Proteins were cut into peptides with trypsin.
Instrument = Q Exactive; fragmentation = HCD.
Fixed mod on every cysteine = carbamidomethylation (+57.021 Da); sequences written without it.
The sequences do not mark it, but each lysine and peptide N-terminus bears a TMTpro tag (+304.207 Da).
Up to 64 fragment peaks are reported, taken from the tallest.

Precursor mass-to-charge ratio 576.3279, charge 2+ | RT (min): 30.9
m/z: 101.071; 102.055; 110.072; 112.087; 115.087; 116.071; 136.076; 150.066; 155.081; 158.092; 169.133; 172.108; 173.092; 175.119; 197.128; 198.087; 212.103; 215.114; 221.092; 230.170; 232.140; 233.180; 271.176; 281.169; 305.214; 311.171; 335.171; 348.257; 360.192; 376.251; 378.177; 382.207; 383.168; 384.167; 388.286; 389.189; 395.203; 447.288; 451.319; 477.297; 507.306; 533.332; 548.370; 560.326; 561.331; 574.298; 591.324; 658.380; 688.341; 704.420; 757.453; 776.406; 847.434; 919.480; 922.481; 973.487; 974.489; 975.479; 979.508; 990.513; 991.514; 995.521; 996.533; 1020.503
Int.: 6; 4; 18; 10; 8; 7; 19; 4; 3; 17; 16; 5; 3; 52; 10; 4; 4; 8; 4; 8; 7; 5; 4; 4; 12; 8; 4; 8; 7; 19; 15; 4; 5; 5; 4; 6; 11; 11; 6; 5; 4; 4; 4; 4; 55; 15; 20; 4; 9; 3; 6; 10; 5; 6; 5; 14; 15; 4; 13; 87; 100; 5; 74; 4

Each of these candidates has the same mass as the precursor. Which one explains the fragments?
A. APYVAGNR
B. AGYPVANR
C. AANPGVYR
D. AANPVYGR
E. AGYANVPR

Result: D, AANPVYGR.

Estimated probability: 99%
Fragment matches: 112.087 = R-NH3 immonium, 136.076 = Y immonium, 158.092 = y1-NH3, 175.119 = y1, 215.114 = y2-NH3, 232.140 = y2, 305.214 = whole tag, 311.171 = int. NPV, 348.257 = a1, 360.192 = int. PVY, 376.251 = b1, 378.177 = y3-NH3, 382.207 = int. ANPV, 395.203 = y3, 447.288 = b2, 533.332 = a3, 561.331 = b3, 574.298 = y5-NH3, 591.324 = y5, 658.380 = b4, 688.341 = y6-NH3, 757.453 = b5, 776.406 = y7